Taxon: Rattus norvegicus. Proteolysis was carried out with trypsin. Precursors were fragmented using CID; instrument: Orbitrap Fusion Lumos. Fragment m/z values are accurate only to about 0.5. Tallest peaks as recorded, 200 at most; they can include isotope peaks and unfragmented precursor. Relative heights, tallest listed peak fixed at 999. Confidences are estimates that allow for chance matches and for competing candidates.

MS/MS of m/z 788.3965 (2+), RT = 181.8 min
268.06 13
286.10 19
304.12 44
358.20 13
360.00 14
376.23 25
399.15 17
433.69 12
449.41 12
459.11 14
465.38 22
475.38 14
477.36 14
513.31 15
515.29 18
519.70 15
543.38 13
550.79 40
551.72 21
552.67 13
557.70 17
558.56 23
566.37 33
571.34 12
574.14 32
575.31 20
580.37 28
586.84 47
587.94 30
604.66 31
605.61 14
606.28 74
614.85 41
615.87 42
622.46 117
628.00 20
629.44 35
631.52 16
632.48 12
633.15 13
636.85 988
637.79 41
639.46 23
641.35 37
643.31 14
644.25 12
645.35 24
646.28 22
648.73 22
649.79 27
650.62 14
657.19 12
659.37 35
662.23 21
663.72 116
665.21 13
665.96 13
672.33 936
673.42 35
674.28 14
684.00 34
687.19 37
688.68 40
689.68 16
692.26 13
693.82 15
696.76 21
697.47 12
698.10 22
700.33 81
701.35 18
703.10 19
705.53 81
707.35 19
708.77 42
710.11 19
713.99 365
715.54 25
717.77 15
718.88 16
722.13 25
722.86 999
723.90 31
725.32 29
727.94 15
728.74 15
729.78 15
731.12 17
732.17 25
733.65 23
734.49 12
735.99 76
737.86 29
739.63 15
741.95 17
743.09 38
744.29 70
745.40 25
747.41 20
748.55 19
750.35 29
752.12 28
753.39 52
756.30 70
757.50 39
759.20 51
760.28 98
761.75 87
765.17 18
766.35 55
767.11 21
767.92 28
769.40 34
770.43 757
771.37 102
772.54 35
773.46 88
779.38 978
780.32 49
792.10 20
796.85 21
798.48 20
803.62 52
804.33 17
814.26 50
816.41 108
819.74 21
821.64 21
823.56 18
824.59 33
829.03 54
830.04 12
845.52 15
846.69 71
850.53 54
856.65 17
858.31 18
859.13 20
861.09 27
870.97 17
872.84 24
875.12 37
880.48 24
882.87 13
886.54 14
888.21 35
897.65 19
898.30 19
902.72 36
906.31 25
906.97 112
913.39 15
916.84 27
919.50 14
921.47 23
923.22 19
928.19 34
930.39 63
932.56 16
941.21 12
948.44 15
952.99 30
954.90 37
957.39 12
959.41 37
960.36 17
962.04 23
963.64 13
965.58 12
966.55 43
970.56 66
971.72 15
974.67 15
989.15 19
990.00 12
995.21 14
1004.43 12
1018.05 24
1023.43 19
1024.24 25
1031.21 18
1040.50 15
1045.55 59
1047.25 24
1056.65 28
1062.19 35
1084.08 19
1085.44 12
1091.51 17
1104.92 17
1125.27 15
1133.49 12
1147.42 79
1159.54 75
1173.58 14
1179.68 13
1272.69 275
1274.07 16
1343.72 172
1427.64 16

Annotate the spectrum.
parent-H2O 2+: 779.38
b9: 1272.69
b10: 1343.72
b5: 816.41
y7: 760.28
b8: 1159.54
b3: 606.28
y9: 970.56
b6: 930.39
b7: 1045.55
y3: 304.12
b5-H2O: 798.48
y9 M+1: 971.72

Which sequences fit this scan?
(+229.16)-NM(+15.99)DPLNDNIATL
Chance of being right: 99%

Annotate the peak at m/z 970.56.
The ion observed at m/z 970.56 is y9. It represents the last 9 residues (PLNDNIATL), charge 1+.